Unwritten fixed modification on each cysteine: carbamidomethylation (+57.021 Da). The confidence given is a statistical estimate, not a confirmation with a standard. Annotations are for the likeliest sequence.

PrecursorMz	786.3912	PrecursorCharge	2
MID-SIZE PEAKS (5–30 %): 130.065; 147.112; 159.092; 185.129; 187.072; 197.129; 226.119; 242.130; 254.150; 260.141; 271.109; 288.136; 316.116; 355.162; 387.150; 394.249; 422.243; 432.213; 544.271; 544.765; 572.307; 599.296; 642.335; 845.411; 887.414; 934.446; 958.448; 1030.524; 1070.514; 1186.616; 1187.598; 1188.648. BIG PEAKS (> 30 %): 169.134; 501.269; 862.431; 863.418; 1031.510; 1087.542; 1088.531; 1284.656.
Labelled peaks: y1 147.11 | y8 863.42 | y8 2+ 432.21 | y9 934.45 | y10 1031.51 | y11 1088.53 | y11 2+ 544.77 | y12 1187.60 | y13 1284.66 | b2 288.14 | y8-H2O 845.41 | y11-H2O 1070.51 | a2 260.14 | internal-PV-CO 169.13 | internal-PV 197.13 | internal-GPA 226.12 | internal-PVG 254.15 | internal-PVGPA 422.24 | Imm-W 159.09
Potential peptides: {"WTPVGPAPSTSQSQ(deam)K": "55%", "WTPVGPAPSTSQ(deam)SQK": "40%"}
The site of the modification is ambiguous.
Species: Homo sapiens
Observed mass: 1570.768 Da

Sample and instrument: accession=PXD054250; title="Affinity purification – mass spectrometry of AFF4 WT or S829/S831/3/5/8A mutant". Sample source (organism): Homo sapiens. Sample details: strain: HEK293T; material: cells; treatment: insulin; dose: 100 nM; time: 30 min; extract: anti-FLAG immunoprecipitation. Digest: trypsin. Measured on Orbitrap Fusion Lumos. Multiply charged fragments may be listed at their singly charged m/z, since the data were charge-deconvoluted.